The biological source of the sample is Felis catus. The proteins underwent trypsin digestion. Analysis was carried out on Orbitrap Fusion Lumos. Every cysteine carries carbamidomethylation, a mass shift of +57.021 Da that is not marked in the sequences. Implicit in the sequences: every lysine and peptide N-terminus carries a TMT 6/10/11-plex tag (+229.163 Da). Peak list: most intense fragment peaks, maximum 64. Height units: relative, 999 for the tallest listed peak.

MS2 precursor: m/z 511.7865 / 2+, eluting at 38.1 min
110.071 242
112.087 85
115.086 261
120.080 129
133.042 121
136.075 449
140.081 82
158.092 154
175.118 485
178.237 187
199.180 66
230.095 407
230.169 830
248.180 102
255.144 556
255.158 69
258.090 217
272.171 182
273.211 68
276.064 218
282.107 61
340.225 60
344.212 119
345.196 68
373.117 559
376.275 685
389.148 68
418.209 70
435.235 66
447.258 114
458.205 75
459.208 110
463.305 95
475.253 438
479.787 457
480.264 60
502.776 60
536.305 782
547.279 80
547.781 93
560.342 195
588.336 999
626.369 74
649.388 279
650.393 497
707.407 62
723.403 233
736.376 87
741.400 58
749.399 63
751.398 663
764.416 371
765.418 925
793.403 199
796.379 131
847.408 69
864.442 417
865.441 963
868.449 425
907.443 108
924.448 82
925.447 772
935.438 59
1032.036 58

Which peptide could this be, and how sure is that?
GGMLYPR
Estimated confidence: 99%

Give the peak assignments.
imm. R-17 (112.09), imm. Y (136.08), y1-17 (158.09), y1 (175.12), whole tag (230.17), y2-17 (255.14), y2 (272.17), b2 (344.21), y3-17 (418.21), y3 (435.24), a3 (447.26), b3 (475.25), precursor-18(2+) (502.78), a4 (560.34), b4 (588.34), a5 (723.40), y6 (736.38), b5 (751.40)

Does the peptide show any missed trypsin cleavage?
Count: 0.

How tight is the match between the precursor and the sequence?
The theoretical m/z is 511.7864, which gives an error of +0.3 ppm.

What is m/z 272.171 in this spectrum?
The peak at m/z 272.171 is assigned to y2, which represents the last 2 residues (PR), charge 1+.

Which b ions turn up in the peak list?
b2, b3, b4 and b5.